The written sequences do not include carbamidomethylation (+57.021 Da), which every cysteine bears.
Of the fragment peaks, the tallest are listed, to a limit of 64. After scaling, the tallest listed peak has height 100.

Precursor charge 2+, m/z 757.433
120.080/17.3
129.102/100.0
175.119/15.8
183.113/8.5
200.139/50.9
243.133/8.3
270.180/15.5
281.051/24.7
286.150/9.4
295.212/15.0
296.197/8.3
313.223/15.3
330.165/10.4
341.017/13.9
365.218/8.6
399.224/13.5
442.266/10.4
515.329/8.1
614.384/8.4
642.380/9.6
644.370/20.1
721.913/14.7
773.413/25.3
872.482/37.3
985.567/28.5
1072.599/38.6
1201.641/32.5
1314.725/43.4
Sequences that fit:
1) AKLESLVEELVQR (confident, 99%)
Formula: C66H116N18O22
Theoretical neutral mass: 1512.8512 Da
Matched intensity: 68%
Cleavages seen: 10 of 12
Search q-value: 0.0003
Stretches of unproven order: L10-Q12
Annotated peaks:
ion	m/z
y1	175.119
y4	515.329
y5	644.370
y6	773.413
y7	872.482
y8	985.567
y9	1072.599
y10	1201.641
y11	1314.725
y12++	721.913
b2	200.139
b3	313.223
b4	442.266
b6	642.380
y2-NH3	286.150
b2-NH3	183.113
b3-H2O	295.212
b3-NH3	296.197
a6	614.384
internal LE	243.133
internal LES	330.165

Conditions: Sample conditions: material: biological traces on historical clothing; extract: SDS-PAGE single band, trypsin digest. Protease for the digest: trypsin. Mass spectrometer used: Orbitrap Astral.